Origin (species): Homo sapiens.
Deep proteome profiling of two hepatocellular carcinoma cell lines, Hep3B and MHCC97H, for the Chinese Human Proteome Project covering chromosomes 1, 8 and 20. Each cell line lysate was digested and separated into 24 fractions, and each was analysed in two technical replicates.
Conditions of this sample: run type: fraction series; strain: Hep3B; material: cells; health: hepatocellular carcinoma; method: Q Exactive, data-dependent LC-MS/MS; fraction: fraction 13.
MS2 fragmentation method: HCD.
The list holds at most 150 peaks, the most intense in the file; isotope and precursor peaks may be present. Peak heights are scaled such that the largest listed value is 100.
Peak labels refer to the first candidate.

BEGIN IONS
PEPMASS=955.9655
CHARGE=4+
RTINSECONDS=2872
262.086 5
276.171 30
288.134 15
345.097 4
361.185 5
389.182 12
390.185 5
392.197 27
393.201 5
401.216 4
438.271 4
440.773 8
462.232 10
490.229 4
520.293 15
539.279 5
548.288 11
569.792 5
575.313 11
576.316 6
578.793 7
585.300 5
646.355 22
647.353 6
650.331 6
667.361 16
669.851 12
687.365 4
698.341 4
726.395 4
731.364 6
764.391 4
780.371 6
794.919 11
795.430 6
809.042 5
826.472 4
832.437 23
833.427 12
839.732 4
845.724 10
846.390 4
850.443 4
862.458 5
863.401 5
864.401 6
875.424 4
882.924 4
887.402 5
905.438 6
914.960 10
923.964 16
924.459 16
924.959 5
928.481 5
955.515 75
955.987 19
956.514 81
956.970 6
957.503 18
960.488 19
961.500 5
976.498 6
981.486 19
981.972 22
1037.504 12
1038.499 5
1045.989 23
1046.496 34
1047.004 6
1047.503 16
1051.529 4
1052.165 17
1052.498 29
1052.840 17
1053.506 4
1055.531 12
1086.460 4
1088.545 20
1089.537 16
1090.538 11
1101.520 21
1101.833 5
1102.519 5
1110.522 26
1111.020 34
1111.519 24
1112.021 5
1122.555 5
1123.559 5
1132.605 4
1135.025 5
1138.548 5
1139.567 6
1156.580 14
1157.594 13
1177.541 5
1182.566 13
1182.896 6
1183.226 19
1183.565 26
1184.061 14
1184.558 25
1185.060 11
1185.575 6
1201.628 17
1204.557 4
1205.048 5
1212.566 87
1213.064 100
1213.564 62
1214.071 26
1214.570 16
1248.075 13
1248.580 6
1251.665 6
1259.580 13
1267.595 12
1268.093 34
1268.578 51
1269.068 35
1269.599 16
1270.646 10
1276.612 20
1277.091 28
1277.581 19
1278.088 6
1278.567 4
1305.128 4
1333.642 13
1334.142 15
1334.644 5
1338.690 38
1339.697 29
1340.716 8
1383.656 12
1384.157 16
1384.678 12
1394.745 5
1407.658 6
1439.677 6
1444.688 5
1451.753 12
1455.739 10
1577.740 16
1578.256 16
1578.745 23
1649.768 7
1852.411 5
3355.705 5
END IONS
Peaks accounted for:
* 361.185 = y3 +EGR
* 462.232 = y4 +T
* 575.313 = y5 +L
* 646.355 = y6 +A
* 832.437 = y7 +W
* 960.488 = y8 +Q
* 1088.545 = y9 +Q
* 1201.628 = y10 +I
* 1338.690 = y11 +H
* 669.851 = y11²⁺
* 1451.753 = y12 +I
* 726.395 = y12²⁺
* 794.919 = y13²⁺ +H
* 923.964 = y15²⁺ +EE
* 981.486 = y16²⁺ +D
* 1045.989 = y17²⁺ +E
* 1110.522 = y18²⁺ +E
* 1212.566 = y20²⁺ +GF
* 1276.612 = y21²⁺ +Q
* 1383.656 = y23²⁺ +TL
* 1577.740 = y26²⁺ +PYQ
* 1052.165 = y26³⁺
* 1182.566 = y29³⁺ +PFF
* 276.171 = b2 +FK
* 520.293 = b4 +PF
* 667.361 = b5 +F
* 1055.531 = b8 +PYQ
* 1156.580 = b9 +T
* 578.793 = b9²⁺
* 850.443 = y14-H2O²⁺
* 914.960 = y15-H2O²⁺
* 1101.520 = y18-H2O²⁺
* 1267.595 = y21-H2O²⁺
* 1268.093 = y21-NH3²⁺
* 650.331 = b5-NH3
* 1139.567 = b9-NH3
* 569.792 = b9-H2O²⁺
* 1251.665 = b10-H2O
* 389.182 = internal PYQ
* 392.197 = internal PFF
* 490.229 = internal PYQT
* 780.371 = internal PFFPYQ
* 390.185 = internal PYQ M+1
* 393.201 = internal PFF M+1
* 576.316 = y5 M+1
* 647.353 = y6 M+1
* 924.459 = y15²⁺ M+1
* 924.959 = y15²⁺ M+2
* 961.500 = y8 M+1
* 1046.496 = y17²⁺ M+1
* 1047.004 = y17²⁺ M+2
* 1052.498 = y26³⁺ M+1
* 1052.840 = y26³⁺ M+2
* 1111.020 = y18²⁺ M+1
* 1111.519 = y18²⁺ M+2
* 1112.021 = y18²⁺ M+3
* 1182.896 = y29³⁺ M+1
* 1183.226 = y29³⁺ M+2
* 1183.565 = y29³⁺ M+3
* 1213.064 = y20²⁺ M+1
* 1213.564 = y20²⁺ M+2
* 1214.071 = y20²⁺ M+3
* 1339.697 = y11 M+1
* 1384.157 = y23²⁺ M+1
Assignment: FKPFFPYQTLQGFEEDEEHIHIQQWALTEGR [near certain, 99%]
Mods: none
Theoretical neutral mass: 3819.8322 Da
Precursor mass error: +0.2 ppm
Backbone bonds with an ion: 22 of 30
Protein match: PDZ domain-containing protein 8 (PDZD8, Q8NEN9)
Protein positions: 292-322
Order not fixed by the main ion series: F1-K2, P3-F4, P6-Q8, G12-F13, E29-R31